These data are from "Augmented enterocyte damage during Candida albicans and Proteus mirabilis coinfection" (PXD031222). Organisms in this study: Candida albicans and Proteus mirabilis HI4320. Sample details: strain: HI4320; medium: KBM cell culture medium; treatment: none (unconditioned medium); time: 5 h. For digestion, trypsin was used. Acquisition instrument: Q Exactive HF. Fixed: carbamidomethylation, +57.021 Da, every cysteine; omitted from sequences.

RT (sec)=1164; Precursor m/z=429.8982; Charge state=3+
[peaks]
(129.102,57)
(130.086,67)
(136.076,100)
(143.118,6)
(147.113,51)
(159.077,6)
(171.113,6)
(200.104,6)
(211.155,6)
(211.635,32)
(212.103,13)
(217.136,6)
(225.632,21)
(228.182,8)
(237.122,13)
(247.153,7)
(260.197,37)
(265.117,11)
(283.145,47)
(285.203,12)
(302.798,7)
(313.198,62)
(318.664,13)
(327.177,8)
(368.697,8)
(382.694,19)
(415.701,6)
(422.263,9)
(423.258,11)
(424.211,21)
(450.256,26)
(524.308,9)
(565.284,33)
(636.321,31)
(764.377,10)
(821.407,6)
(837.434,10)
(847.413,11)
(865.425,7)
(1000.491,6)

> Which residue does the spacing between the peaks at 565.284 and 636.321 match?
A residue mass of 71.037, that of alanine (A), matches the observed gap of 71.037.

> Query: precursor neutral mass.
Take the m/z, subtract 1.00728, multiply what remains by 3, and you get 1286.673 Da.

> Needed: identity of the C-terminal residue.
K = lysine.

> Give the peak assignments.
147.113 (y1 +K), 260.197 (y2 +L), 423.258 (y3 +Y), 524.308 (y4 +T), 313.198 (b3 +RVG), 450.256 (b4 +H), 225.632 (b4²⁺), 565.284 (b5 +D), 283.145 (b5²⁺), 636.321 (b6 +A), 318.664 (b6²⁺), 764.377 (b7 +Q), 382.694 (b7²⁺), 865.425 (b8 +T), 129.102 (y1-H2O), 130.086 (y1-NH3), 821.407 (y7-NH3), 847.413 (b8-H2O), 424.211 (b8-H2O²⁺), 228.182 (a2), 285.203 (a3), 422.263 (a4), 837.434 (a8), 200.104 (int AQ), 237.122 (int TY-CO), 265.117 (int TY), 136.076 (imm Y)

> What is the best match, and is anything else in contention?
1. RVGHDAQTYLK 99%

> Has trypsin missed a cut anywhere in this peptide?
1 missed, following R1.